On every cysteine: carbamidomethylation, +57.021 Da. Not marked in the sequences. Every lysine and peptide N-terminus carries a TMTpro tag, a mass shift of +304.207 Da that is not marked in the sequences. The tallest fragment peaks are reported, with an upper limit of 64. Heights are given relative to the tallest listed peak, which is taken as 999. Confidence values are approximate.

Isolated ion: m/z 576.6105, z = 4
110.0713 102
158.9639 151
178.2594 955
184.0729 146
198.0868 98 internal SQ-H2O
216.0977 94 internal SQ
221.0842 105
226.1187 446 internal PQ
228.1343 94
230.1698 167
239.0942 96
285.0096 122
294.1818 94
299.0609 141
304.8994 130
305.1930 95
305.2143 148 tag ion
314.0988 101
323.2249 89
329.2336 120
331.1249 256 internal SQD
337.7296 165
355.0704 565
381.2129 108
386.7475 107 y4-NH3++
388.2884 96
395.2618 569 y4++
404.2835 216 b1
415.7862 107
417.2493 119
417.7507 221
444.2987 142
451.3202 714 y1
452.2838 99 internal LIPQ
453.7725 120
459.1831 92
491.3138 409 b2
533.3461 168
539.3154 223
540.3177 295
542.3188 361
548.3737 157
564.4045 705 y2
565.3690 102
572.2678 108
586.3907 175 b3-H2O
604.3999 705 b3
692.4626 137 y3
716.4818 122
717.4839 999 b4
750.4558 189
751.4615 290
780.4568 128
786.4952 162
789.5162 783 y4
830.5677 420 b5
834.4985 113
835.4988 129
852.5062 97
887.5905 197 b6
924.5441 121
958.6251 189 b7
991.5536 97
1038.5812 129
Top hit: VSILIGASQDLIPQLK
Conf.: high
Modified residues: only the fixed ones; Calculated mass: 2302.4121 Da; Share of listed intensity explained: 50%; Bonds covered: 11 of 15; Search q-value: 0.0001; Protein match: Catechol O-methyltransferase (Comt, O88587); Residues: 155-170; Protein's organism: Mus musculus

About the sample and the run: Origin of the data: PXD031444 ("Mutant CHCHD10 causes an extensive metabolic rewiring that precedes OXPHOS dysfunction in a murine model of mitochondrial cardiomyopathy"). Organism(s): Mus musculus. Enzymatic digestion was performed using trypsin. The mass spectrometer used was Orbitrap Fusion Lumos, with HCD as the fragmentation method.